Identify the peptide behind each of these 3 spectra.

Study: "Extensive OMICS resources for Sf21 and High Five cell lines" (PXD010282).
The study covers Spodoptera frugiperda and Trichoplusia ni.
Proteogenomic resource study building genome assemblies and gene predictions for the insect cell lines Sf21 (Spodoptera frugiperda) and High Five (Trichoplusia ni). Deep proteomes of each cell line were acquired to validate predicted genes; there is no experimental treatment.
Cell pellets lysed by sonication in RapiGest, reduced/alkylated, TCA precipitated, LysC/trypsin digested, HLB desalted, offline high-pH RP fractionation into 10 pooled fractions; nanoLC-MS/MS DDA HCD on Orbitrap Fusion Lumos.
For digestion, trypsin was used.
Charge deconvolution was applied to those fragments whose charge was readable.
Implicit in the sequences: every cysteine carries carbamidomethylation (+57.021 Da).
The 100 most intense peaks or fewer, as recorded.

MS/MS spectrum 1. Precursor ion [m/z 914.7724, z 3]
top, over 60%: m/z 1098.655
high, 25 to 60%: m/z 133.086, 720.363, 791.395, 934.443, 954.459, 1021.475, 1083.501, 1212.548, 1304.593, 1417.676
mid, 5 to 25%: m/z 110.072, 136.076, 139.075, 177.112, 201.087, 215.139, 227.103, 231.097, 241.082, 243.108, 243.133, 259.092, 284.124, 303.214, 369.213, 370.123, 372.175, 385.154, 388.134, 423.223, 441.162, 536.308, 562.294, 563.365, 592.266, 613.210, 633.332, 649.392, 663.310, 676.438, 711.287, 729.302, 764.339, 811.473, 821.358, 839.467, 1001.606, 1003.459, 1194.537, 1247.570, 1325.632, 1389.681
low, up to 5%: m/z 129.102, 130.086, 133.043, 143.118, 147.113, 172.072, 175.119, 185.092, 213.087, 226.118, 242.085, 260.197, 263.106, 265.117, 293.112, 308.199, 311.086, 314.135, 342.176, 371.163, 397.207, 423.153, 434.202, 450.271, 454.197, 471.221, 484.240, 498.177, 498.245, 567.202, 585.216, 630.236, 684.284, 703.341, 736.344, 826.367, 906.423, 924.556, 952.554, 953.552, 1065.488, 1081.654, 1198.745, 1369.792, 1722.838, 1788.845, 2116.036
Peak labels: 147.113 y1 +K, 303.214 y2 +R, 562.294 y5 +GSD, 633.332 y6 +A, 720.363 y7 +S, 791.395 y8 +A, 954.459 y9 +Y, 1083.501 y10 +E, 1212.548 y11 +E, 1325.632 y12 +L, 2116.036 y20, 385.154 b3 +[Gln->pyro-Glu]-QLC, 764.339 b6 +IEH, 821.358 b7 +G, 934.443 b8 +I, 1021.475 b9 +S, 1247.570 b11 +PE, 1304.593 b12 +G, 1417.676 b13 +I, 1788.845 b16 +LEE, 129.102 y1-H2O, 130.086 y1-NH3, 703.341 y7-NH3, 1065.488 y10-H2O, 1194.537 y11-H2O, 1003.459 b9-H2O, 736.344 a6, 1389.681 a13, 185.092 SP internal, 215.139 IE-CO internal, 227.103 PE internal, 231.097 EE-CO internal, 241.082 EE-H2O internal, 243.133 IE internal, 259.092 EE internal, 265.117 EY-CO internal, 284.124 PEG internal, 293.112 EY internal, 314.135 SPE internal, 372.175 LEE internal, 397.207 PEGI internal, 110.072 imm(H), 133.043 imm(C(cam)), 136.076 imm(Y), 242.085 EE-H2O internal 13C
ID: [Gln->pyro-Glu]-QLCIEHGISPEGILEEYASAGSDRK (99%)
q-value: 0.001

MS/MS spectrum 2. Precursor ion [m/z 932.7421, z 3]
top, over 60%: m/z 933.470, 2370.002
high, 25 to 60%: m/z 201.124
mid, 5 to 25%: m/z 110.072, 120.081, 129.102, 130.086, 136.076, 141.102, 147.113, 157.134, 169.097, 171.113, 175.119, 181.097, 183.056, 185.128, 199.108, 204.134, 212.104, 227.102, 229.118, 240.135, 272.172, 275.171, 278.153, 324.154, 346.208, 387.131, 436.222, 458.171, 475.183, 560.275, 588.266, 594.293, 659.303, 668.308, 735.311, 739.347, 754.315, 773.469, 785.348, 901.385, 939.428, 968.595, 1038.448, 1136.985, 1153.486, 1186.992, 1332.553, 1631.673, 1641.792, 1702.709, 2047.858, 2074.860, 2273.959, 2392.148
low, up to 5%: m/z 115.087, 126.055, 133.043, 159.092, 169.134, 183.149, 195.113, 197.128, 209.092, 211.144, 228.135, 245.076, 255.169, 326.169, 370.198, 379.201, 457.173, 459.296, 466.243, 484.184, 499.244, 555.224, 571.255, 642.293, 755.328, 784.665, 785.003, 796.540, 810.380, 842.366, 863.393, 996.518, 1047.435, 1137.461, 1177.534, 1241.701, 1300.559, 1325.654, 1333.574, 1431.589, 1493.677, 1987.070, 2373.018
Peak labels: 147.113 y1 +K, 278.153 y2 +M, 379.201 y3 +T, 436.222 y4 +G, 594.293 y6 +SA, 754.315 y7 +C, 901.385 y8 +F, 1038.448 y9 +H, 1153.486 y10 +D, 1300.559 y11 +F, 1431.589 y12 +M, 1631.673 y14 +AE, 1702.709 y15 +A, 1136.985 y20++, 2370.002 y21 +P, 229.118 b2 +VE, 326.169 b3 +P, 129.102 y1-H2O, 130.086 y1-NH3, 181.097 y3-H2O++, 939.428 b17-H2O++, 201.124 a2, 324.154 PPE internal, 387.131 PEC internal, 458.171 PECA internal, 484.184 PPEC internal, 555.224 PPECA internal, 571.255 PECAL internal, 642.293 PECALA internal, 668.308 PPECAL internal, 110.072 imm(H), 120.081 imm(F), 133.043 imm(C(cam))
ID: VEPTPPECALAAEMFDHFCSAGTMK (99%)
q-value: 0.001

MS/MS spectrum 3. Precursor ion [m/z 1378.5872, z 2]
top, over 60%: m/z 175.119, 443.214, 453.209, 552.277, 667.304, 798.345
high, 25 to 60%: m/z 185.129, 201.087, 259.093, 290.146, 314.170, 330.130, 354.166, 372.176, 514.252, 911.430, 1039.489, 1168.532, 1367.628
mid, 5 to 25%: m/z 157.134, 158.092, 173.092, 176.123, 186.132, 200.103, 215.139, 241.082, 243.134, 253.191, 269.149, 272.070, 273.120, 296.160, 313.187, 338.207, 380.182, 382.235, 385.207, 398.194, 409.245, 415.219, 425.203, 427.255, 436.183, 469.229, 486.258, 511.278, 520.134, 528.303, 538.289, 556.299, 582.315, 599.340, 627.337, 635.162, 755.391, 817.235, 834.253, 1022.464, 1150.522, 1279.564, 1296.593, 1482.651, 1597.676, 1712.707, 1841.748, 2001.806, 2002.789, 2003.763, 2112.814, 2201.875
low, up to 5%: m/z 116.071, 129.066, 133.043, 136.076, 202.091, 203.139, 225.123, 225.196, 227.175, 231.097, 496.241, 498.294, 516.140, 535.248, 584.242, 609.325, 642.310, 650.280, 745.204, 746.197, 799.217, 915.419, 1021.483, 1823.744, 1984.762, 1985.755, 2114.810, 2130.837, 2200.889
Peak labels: 175.119 y1 +R, 290.146 y2 +D, 453.209 y3 +Y, 552.277 y4 +V, 667.304 y5 +D, 798.345 y6 +M, 911.430 y7 +L, 1039.489 y8 +Q, 1168.532 y9 +E, 1296.593 y10 +Q, 1367.628 y11 +A, 1482.651 y12 +D, 1597.676 y13 +D, 1712.707 y14 +D, 1841.748 y15 +E, 2200.889 y18 +AQC, 185.129 b2 +LA, 314.170 b3 +E, 443.214 b4 +E, 556.299 b5 +L, 627.337 b6 +A, 755.391 b7 +Q, 915.419 b8 +C, 158.092 y1-NH3, 273.120 y2-NH3, 436.183 y3-NH3, 535.248 y4-NH3, 650.280 y5-NH3, 1021.483 y8-H2O, 1022.464 y8-NH3, 1150.522 y9-H2O, 1279.564 y10-NH3, 1823.744 y15-H2O, 1984.762 y16-NH3, 2112.814 y17-NH3, 296.160 b3-H2O, 425.203 b4-H2O, 538.289 b5-H2O, 609.325 b6-H2O, 157.134 a2, 415.219 a4, 528.303 a5, 599.340 a6, 173.092 AE-CO internal, 200.103 AQ internal, 201.087 AE internal, 215.139 EL-CO internal, 225.123 EL-H2O internal, 231.097 EE-CO internal, 241.082 EE-H2O internal, 243.134 EL internal, 259.093 EE internal, 313.187 LAQ internal, 330.130 AEE internal, 354.166 EEL-H2O internal, 372.176 EEL internal, 520.134 CEDD internal, 133.043 imm(C(cam)), 136.076 imm(Y), 176.123 y1 13C, 186.132 b2 13C, 202.091 AE internal 13C, 1985.755 y16-NH3 13C, 2201.875 y18 13C
ID: LAEELAQCEDDDAQEQLMDVYDR (99%)
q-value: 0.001